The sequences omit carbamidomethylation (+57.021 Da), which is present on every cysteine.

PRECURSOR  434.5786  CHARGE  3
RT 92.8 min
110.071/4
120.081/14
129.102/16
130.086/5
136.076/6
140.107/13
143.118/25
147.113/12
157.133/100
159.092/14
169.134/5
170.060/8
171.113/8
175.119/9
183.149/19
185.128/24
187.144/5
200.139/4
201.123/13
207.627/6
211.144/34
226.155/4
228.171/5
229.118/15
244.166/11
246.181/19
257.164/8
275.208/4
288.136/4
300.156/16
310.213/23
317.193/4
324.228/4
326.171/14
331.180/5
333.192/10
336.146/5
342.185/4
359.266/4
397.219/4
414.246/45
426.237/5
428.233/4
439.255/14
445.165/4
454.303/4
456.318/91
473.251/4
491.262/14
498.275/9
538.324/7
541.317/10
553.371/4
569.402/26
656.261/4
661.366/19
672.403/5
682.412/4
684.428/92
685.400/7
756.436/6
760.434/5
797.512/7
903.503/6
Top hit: GIVEFASK[+56.0262]PAAR
Match confidence: about even, 40%
Precursor neutral mass: 1300.714 Da
Ion assignments:
110.071/4 <?>
120.081/14 <immonium F>
129.102/16 <?>
130.086/5 <?>
136.076/6 <?>
140.107/13 <?>
143.118/25 <a2>
147.113/12 <?>
157.133/100 <?>
159.092/14 <?>
169.134/5 <?>
170.060/8 <?>
171.113/8 <b2>
175.119/9 <y1>
183.149/19 <?>
185.128/24 <?>
187.144/5 <?>
200.139/4 <?>
201.123/13 <?>
207.627/6 <y4^2>
211.144/34 <?>
226.155/4 <?>
228.171/5 <?>
229.118/15 <?>
244.166/11 <?>
246.181/19 <?>
257.164/8 <?>
275.208/4 <?>
288.136/4 <?>
300.156/16 <?>
310.213/23 <?>
317.193/4 <y3>
324.228/4 <?>
326.171/14 <?>
331.180/5 <?>
333.192/10 <?>
336.146/5 <?>
342.185/4 <?>
359.266/4 <?>
397.219/4 <y4-17>
414.246/45 <y4>
426.237/5 <?>
428.233/4 <?>
439.255/14 <?>
445.165/4 <?>
454.303/4 <?>
456.318/91 <?>
473.251/4 <?>
491.262/14 <?>
498.275/9 <?>
538.324/7 <?>
541.317/10 <?>
553.371/4 <?>
569.402/26 <?>
656.261/4 <?>
661.366/19 <?>
672.403/5 <?>
682.412/4 <?>
684.428/92 <?>
685.400/7 <y6>
756.436/6 <y7>
760.434/5 <?>
797.512/7 <?>
903.503/6 <y8>

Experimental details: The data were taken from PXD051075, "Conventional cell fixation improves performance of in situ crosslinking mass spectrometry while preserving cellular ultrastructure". The study covers Escherichia coli and Homo sapiens. Sample conditions: strain: A549; material: cells; treatment: no fixation; dose: 1 mM labeling reagent; time: 30 min labeling; medium: Ham's F-12K with 10% FBS. Digestion enzyme: trypsin. Fragmentation: HCD; instrument: Orbitrap Eclipse.